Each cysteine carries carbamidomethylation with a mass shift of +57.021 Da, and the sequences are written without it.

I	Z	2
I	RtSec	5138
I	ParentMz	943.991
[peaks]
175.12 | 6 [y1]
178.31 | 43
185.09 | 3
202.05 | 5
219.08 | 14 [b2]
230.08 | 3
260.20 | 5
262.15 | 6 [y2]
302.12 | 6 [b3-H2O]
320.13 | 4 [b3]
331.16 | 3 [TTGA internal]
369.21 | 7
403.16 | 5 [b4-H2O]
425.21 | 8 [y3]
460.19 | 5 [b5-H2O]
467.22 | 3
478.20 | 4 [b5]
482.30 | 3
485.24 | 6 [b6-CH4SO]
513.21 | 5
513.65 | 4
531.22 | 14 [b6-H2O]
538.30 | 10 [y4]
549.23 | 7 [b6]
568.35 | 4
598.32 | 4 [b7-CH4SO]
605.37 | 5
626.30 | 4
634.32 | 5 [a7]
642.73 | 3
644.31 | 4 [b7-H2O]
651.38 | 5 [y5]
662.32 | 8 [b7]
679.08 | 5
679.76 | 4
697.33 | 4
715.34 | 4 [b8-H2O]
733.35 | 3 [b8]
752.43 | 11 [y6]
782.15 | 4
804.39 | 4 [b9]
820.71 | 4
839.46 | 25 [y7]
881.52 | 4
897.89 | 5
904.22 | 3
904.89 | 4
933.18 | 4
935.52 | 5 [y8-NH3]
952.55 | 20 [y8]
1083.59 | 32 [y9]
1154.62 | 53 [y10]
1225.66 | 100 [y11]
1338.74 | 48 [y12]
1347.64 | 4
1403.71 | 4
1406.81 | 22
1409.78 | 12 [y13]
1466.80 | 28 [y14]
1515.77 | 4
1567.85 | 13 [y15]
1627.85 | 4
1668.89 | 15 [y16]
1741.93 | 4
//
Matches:
* AM[+15.9949]TTGAIAAMLSTILYSR: 99%
Molecular formula: C81H139N21O26S2
Theoretical neutral mass: 1885.9642 Da
Intensity explained: 74%
Backbone bonds with an ion: 16 of 17
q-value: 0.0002
Organism: Homo sapiens
Residues whose order the peaks leave open: A1-M2

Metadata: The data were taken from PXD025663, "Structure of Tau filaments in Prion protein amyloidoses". Species of origin: Homo sapiens. Conditions of this sample: material: frontal cortex; clinical group: Alzheimer disease; extract: sarkosyl-insoluble Tau fraction. The protein sample was treated with trypsin for digestion. Which instrument and fragmentation? Orbitrap Fusion Lumos and HCD.